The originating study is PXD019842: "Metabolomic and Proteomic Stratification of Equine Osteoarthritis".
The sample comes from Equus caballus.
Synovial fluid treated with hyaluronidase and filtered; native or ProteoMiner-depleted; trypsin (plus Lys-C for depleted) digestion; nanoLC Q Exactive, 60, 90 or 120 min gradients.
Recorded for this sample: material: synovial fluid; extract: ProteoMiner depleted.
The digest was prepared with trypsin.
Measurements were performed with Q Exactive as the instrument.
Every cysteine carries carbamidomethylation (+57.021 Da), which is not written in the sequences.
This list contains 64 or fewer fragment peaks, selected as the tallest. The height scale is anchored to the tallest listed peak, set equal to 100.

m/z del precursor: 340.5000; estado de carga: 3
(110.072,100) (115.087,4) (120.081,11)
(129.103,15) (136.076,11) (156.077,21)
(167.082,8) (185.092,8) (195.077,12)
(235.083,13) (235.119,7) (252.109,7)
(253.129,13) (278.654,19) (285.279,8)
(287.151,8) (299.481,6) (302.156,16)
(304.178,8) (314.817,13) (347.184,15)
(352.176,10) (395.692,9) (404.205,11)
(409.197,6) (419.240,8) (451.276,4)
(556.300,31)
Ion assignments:
| m/z | ion |
|---|---|
| 110.07 | Imm-H |
| 120.08 | Imm-F |
| 156.08 | y1 |
| 185.09 | a2 |
| 195.08 | b2-18 |
| 235.12 | y2-18 |
| 252.11 | internal NH |
| 253.13 | y2 |
| 278.65 | y4(2+) |
| 302.16 | y7(3+) |
| 304.18 | internal FR |
| 347.18 | y5(2+) |
| 395.69 | y6-17(2+) |
| 404.21 | y6(2+) |
| 556.30 | y4 |
Peptide: DPNHFRPH
Confidence: 0.99
Mods: none
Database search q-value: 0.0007
Observed mass: 1018.478 Da